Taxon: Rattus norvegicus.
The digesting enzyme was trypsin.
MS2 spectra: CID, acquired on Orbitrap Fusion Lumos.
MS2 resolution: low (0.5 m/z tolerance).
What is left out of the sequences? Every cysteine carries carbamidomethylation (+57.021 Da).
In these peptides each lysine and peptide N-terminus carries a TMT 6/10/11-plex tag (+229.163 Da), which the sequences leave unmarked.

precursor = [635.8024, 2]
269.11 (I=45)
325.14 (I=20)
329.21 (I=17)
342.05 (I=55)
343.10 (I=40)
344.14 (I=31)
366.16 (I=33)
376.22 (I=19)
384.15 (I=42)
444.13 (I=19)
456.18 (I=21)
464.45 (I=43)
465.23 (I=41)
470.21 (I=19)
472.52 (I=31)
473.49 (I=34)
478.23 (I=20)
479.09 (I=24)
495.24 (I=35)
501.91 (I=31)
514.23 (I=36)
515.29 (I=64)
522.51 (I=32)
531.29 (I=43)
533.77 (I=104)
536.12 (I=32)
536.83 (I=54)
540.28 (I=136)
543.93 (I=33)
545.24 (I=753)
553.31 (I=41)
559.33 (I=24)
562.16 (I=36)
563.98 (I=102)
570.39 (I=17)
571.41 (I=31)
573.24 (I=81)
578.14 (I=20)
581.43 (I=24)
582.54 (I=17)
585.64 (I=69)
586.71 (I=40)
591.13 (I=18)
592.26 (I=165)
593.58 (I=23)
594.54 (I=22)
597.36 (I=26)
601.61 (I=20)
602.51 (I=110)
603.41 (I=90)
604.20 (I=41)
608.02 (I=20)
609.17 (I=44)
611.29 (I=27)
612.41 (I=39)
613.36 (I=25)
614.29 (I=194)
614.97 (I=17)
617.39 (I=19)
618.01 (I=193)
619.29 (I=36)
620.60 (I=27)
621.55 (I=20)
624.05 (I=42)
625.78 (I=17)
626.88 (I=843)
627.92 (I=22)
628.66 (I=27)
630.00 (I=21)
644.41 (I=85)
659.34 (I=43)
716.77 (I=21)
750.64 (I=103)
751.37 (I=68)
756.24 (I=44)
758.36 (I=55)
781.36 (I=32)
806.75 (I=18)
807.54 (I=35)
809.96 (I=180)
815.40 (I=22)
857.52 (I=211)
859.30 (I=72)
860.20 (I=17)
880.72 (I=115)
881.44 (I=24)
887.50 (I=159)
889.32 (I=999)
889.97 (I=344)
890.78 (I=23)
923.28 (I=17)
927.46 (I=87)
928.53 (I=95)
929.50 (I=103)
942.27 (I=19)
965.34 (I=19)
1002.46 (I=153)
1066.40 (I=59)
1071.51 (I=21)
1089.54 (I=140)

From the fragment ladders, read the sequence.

At charge 2+, a precursor m/z of 635.8024 gives a neutral mass of 1269.590 Da.

Starting from water plus a proton (19.018), the y series reads from the C-terminus:
y2 269.11: +250.09 = possibly H + L/I, or S + Y
y3 384.15: +115.04 = D
y ion 756.24: +372.09 = perhaps W + W
Difference between MH+ and the last y ion: 514.36 = possibly E + R, or V + W, after taking off the terminal +229.16

For the b series, read from the N-terminus and start from a proton (1.007):
b ion 515.29: +514.28 = possibly E + R, or V + W, after taking off the terminal +229.16
b ion 644.41: +129.12 = E
b ion 758.36: +113.95 = N
b ion 887.50: +129.14 = E
b ion 1002.46: +114.96 = D
b ion 1089.54: +87.08 = S
Mass difference, last b ion to MH+ minus H2O: 163.05 = Y

Combined: {514.28}ENEDSY. These steps give only the mass of each gap.

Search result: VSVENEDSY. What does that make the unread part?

The gap of 514.28 is [TMT6plex]-VSV, calculated 514.332.
The whole peptide comes to 1269.593 Da, against 1269.590 measured.

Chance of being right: 99%
Matched peaks: 269.11 (y2+); 366.16 (y3-H2O+); 384.15 (y3+); 495.24 (y4-H2O+); 515.29 (b3+); 626.88 (p-H2O++); 644.41 (b4+); 756.24 (y6+); 758.36 (b5+); 887.50 (b6+); 1002.46 (b7+); 1071.51 (b8-H2O+); 1089.54 (b8+)